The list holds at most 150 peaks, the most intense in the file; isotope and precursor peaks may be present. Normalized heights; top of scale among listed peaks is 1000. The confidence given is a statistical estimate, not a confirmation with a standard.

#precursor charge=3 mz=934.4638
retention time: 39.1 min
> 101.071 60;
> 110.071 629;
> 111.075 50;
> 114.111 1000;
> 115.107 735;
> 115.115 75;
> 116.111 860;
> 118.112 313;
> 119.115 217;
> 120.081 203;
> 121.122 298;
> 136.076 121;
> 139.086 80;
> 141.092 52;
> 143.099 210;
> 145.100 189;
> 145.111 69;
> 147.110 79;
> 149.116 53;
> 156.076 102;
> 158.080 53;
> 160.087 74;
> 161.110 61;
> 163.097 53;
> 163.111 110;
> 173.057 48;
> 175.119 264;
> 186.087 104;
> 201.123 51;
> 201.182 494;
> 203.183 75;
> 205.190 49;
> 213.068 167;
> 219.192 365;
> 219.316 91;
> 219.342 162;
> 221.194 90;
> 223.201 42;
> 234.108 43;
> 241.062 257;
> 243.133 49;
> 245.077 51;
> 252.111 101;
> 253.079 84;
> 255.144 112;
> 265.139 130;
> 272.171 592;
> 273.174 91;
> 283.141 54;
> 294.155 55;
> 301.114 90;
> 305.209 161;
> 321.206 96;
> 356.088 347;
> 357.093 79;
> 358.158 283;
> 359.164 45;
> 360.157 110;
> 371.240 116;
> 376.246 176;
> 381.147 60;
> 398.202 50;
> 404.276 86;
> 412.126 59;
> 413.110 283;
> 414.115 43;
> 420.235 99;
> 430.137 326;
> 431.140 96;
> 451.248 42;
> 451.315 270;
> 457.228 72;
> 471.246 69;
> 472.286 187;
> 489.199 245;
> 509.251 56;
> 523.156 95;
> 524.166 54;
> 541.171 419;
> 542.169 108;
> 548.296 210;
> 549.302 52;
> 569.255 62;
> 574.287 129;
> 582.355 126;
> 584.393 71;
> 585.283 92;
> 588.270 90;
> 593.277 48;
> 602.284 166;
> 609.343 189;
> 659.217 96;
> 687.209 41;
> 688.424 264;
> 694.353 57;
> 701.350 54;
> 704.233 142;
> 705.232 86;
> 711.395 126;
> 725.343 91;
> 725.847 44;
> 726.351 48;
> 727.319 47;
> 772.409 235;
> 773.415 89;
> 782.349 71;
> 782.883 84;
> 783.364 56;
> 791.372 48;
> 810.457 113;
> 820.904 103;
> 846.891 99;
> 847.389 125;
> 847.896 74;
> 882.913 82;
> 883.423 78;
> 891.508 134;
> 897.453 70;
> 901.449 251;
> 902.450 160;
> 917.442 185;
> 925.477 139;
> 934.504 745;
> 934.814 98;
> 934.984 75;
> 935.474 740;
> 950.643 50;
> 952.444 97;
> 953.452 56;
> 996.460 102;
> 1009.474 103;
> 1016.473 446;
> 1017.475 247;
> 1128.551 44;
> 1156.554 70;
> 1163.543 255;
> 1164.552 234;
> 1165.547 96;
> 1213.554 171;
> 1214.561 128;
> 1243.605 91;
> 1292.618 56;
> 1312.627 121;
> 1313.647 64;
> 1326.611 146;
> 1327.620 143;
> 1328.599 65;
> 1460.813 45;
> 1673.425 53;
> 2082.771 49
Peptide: [iTRAQ8plex]-AGDSSTEGFGVHNEALDVEMK[iTRAQ8plex] (confidence 99%)
Modifications: an iTRAQ 8-plex tag on the N-terminus and an iTRAQ 8-plex tag on K21
Cleavages seen: 12 of 20
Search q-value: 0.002
Source protein: Laminin subunit alpha (C7M84_002668, A0A423TQC0)
Location: 2018-2038
Organism: Penaeus vannamei
Assigned peaks:
- tag reporter, 114.111
- tag reporter, 116.111
- tag reporter, 115.107
- imm. H, 110.071
- tag reporter, 118.112
- tag reporter, 121.122
- y1, 451.315
- tag reporter, 119.115
- b3, 548.296
- b1, 376.246
- b10, 1213.554
- whole tag, 305.209
- y14^2+, 925.477
- b10 M+1, 1214.561
- y2, 582.355
- y3, 711.395
- b14^2+ M+1, 847.389
- b11, 1312.627
- y4, 810.457
- b8, 1009.474
- b17^2+, 996.460
- b14^2+, 846.891
- b7, 952.444
- b12^2+, 725.343
- tag reporter, 115.115
- b14^2+ M+2, 847.896
- b7 M+1, 953.452
- b3 M+1, 549.302
- imm. H M+1, 111.075
- b12^2+ M+2, 726.351
- b12^2+ M+1, 725.847

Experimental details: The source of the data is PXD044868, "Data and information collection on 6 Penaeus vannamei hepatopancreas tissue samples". The specimen is from Penaeus vannamei. Sample conditions: material: hepatopancreas; treatment: white spot syndrome virus infection; time: 12 h post infection. Enzymatic digestion was performed using trypsin. The mass spectrometer was Q Exactive HF.